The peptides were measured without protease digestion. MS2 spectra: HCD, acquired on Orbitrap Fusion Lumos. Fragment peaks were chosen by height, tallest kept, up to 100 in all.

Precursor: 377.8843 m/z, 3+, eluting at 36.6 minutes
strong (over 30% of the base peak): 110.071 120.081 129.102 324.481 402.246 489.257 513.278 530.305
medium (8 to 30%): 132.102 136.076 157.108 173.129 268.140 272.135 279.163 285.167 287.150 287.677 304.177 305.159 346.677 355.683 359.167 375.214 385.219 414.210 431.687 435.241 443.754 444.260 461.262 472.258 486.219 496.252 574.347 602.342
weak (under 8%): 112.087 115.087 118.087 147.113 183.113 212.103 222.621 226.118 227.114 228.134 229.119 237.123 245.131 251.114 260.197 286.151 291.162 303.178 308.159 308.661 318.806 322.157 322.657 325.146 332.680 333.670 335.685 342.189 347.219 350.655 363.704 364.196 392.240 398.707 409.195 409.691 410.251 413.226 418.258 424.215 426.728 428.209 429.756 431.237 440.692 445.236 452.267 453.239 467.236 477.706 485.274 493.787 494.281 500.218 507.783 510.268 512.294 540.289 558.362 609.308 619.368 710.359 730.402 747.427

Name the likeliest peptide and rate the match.
FRANLQRQV
Estimated confidence: 99%

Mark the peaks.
{"R-NH3 immonium": 112.087, "y1": 118.087, "F immonium": 120.081, "y2-H2O": 228.134, "y2-NH3": 229.119, "b4++": 245.131, "b2-NH3": 287.150, "b2": 304.177, "internal RAN": 342.189, "a3": 347.219, "b3": 375.214, "y3-NH3": 385.219, "y3": 402.246, "internal QRQ": 413.226, "b7-NH3++": 435.241, "b7++": 443.754, "a4": 461.262, "b4": 489.257, "b8++": 507.783, "y4-H2O": 512.294, "y4-NH3": 513.278, "y4": 530.305, "a5": 574.347, "b5": 602.342, "b6": 730.402}